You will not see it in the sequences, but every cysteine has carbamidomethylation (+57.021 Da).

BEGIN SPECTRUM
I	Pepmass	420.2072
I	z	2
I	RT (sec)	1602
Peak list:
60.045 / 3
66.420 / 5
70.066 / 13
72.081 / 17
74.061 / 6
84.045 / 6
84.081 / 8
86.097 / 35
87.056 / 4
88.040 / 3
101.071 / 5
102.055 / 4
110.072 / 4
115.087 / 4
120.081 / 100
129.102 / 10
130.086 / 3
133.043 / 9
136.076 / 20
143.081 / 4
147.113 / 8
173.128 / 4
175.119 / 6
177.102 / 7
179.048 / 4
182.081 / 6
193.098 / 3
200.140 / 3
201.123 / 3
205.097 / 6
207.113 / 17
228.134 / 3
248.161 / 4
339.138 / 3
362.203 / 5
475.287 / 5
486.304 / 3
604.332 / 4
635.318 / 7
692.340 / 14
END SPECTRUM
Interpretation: FGCINTK (tentative, 50%); else FGCLNTK (tentative, 50%)
I/L variants: identical fragment masses.
Precursor neutral mass: 838.400 Da
Identified fragments, taking the likeliest candidate:
| m/z | ion |
|---|---|
| 120.081 | imm(F) |
| 86.097 | imm(L/I) |
| 692.340 | y_6 |
| 129.102 | y_1-H2O |
| 133.043 | imm(C(cam)) |
| 147.113 | y_1 |
| 84.081 | imm(K-NH3) |
| 635.318 | y_5 |
| 177.102 | a_2 |
| 74.061 | imm(T) |
| 205.097 | b_2 |
| 362.203 | y_3 |
| 475.287 | y_4 |
| 87.056 | imm(N) |
| 248.161 | y_2 |
| 200.140 | int. IN-CO |
| 130.086 | y_1-NH3 |
| 228.134 | int. IN |

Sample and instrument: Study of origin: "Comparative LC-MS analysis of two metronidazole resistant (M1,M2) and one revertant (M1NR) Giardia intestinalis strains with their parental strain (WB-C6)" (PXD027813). The material is from Giardia lamblia ATCC 50803. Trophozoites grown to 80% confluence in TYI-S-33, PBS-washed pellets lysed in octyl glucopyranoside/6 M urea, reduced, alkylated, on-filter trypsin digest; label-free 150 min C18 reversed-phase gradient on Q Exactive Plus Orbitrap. Sample details: material: trophozoite cells; medium: TYI-S-33; strain: WB-C6; genotype: parental, metronidazole sensitive. The peptides result from digestion with trypsin. Spectra from Q Exactive Plus, fragmentation method HCD.